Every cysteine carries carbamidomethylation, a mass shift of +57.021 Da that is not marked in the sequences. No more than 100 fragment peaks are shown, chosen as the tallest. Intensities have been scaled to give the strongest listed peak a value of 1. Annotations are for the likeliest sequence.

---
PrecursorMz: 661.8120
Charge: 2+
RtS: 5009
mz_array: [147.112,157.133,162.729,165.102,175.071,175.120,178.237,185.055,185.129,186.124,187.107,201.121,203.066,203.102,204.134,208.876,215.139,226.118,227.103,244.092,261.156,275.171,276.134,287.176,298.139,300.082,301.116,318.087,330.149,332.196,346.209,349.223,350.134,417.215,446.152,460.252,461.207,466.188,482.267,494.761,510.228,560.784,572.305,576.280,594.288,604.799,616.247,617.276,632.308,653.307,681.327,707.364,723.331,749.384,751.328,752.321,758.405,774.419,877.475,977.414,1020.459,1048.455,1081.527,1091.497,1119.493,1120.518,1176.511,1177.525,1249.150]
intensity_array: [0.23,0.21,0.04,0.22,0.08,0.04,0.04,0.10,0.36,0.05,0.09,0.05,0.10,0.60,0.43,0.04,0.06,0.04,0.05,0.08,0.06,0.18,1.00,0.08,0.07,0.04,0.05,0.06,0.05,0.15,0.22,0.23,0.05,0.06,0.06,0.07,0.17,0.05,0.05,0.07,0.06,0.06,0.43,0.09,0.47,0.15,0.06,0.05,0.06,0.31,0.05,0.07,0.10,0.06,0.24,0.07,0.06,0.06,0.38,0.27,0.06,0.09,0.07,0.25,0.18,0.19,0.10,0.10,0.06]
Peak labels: y1 (147.112), y2 (204.134), y3 (275.171), y4 (346.209), y6 (594.288), y7 (707.364), y9 (877.475), y11++ (560.784), b2 (203.066), b4 (446.152), b9 (977.414), b10 (1048.455), b11 (1119.493), b12 (1176.511), y2-H2O (186.124), y2-NH3 (187.107), y6-H2O (576.280), y10-NH3++ (494.761), b2-H2O (185.055), b3-H2O (300.082), a2 (175.071), a10 (1020.459), a11 (1091.497), internal-DQG (301.116)
Best hit: DSDQGLIPEAAGK with a sodium ion in place of a proton (+21.982 Da); the site is not settled
Conf.: 0.90
Runners-up: none found
Protein match: Uncharacterized protein (B9G79_06365, A0A1Z3N6Z6); Residues: 22-34

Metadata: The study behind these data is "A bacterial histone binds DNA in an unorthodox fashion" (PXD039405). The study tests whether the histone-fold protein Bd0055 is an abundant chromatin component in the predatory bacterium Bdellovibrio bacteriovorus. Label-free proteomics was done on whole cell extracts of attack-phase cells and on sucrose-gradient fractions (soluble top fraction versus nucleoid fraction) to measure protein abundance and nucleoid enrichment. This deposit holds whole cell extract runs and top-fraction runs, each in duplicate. Sample details: organism: Bdellovibrio bacteriovorus; material: cells; extract: whole cell extract; method: Q Exactive, HCD, 120 min gradient. Peptides were produced with trypsin as the protease. Fragmentation technique: HCD.